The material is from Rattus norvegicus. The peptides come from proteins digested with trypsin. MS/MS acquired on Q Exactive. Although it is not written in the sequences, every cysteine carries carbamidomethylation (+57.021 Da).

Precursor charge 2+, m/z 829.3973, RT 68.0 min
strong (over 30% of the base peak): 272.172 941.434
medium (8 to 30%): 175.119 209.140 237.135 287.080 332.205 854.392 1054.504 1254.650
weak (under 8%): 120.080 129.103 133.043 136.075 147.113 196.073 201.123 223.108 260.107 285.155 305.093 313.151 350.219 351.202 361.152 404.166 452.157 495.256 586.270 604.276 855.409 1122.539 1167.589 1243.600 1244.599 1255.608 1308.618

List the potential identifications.
  GSCVSLLSPSPEGDPR (99%)

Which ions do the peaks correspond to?
133.043 is imm. C(cam) | 175.119 is y1 | 201.123 is internal-SL | 260.107 is internal-CV | 272.172 is y2 | 287.080 is b3-H2O | 305.093 is b3 | 404.166 is b4 | 586.270 is b6-H2O | 604.276 is b6 | 854.392 is y8 | 941.434 is y9 | 1054.504 is y10 | 1167.589 is y11 | 1254.650 is y12

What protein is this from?
Endoglin (Eng, A0ABK0LGP3), residues 659 to 674.

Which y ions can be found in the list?
y1, y2, y8, y9, y10, y11 and y12.

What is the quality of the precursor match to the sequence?
The error is +1.4 ppm, given a calculated m/z of 829.3961.